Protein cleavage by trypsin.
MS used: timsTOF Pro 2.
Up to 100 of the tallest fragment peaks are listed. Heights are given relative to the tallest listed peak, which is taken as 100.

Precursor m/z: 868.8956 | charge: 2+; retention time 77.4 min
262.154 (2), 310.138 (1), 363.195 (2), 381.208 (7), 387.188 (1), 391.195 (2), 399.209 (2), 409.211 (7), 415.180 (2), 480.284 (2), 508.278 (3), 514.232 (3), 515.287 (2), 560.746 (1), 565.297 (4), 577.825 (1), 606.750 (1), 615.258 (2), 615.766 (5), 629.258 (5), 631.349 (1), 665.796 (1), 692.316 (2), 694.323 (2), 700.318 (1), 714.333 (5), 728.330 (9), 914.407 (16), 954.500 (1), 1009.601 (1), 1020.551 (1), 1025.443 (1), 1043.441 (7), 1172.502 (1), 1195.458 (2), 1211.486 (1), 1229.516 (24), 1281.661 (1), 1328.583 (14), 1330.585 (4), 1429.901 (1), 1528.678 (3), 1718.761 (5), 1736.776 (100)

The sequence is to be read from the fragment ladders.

The precursor has m/z 868.8956 and charge 2+, which gives a neutral mass of 1735.777 Da.

y series | from C-terminus | start H2O + H+ (19.018):
y2 262.154: +243.136 = possibly D + K, or R + S
y3 399.209: +137.055 = H
y4 514.232: +115.023 = D
y5 629.258: +115.026 = D
y6 728.330: +99.072 = V
y7 914.407: +186.077 = W
y8 1043.441: +129.034 = E
y9 1172.502: +129.061 = E
y10 1229.516: +57.014 = G
y11 1328.583: +99.067 = V
Step from the last y ion to MH+: 408.20 = an unread stretch

b series, N-terminal residue first, counted from a proton (1.007):
b(n) 310.138: +309.131 = an unread stretch
b(n) 409.211: +99.073 = V
b(n) 508.278: +99.067 = V
b(n) 565.297: +57.019 = G

These steps get as far as (309.131 Da)VVGEEWVDDH(243.136 Da), leaving the gaps open.

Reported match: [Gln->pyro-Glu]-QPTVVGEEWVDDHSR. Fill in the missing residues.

- [Gln->pyro-Glu]-QPT: calculated 309.132, observed 309.131
- SR: calculated 243.133, observed 243.136
The whole peptide comes to 1735.780 Da, against 1735.777 measured.

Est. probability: 0.99
Ion assignments: 262.154 y2+, 310.138 b3+, 391.195 b4-H2O+, 399.209 y3+, 409.211 b4+, 415.180 int VGEE, 480.284 a5+, 508.278 b5+, 514.232 y4+, 565.297 b6+, 606.750 y10-NH3++, 615.258 y10++, 629.258 y5+, 714.333 y12++, 728.330 y6+, 914.407 y7+, 1025.443 y8-H2O+, 1043.441 y8+, 1172.502 y9+, 1211.486 y10-H2O+, 1229.516 y10+, 1328.583 y11+, 1528.678 y13+, 1736.776 precursor+